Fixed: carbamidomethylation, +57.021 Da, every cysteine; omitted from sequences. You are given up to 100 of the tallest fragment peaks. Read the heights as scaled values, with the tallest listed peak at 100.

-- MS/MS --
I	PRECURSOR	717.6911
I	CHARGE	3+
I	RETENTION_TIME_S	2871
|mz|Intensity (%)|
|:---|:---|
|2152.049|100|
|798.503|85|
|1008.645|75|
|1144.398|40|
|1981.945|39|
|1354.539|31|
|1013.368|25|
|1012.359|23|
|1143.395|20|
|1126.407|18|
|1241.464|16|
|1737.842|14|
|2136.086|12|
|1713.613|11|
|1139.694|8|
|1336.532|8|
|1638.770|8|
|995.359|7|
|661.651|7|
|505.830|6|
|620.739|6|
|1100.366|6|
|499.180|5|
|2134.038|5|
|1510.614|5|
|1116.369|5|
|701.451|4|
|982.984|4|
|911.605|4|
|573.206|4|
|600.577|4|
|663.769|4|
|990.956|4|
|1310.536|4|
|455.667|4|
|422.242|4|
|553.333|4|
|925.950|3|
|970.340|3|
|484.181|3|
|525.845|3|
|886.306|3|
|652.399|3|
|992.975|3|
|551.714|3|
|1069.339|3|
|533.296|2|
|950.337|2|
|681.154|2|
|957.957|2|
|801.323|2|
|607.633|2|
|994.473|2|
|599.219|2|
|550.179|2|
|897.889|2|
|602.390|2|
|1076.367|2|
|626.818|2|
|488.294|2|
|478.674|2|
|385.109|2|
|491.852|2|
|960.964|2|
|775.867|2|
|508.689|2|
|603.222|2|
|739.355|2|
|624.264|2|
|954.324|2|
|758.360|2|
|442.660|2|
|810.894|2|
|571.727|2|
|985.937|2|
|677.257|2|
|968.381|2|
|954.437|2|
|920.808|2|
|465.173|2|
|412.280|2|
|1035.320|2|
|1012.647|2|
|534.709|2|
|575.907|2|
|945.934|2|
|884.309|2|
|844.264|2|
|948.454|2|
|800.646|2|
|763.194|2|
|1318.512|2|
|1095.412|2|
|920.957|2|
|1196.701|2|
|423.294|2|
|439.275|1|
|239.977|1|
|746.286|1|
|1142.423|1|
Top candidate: AVSGTVSDNAGMPLPGVSVLVK plus an iron(III) ion in place of three protons (+52.911 Da), site not determined
ID confidence: 40%
Lower-ranked matches: another sequence or form, probability 60%
Measured neutral mass: 2150.051 Da
Fragment annotation: 798.503 -> y8, 1008.645 -> y10, 1013.368 -> b11 M+1, 1012.359 -> b11, 1143.395 -> b12, 1139.694 -> y11, 701.451 -> y7, 911.605 -> y9, 990.956 -> y20^2, 553.333 -> int PGVSVL, 884.309 -> b9, 1196.701 -> y12

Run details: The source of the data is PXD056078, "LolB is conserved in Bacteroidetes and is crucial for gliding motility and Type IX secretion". The sample was prepared from Flavobacterium johnsoniae. For digestion, trypsin was used. Instrument | timsTOF Pro.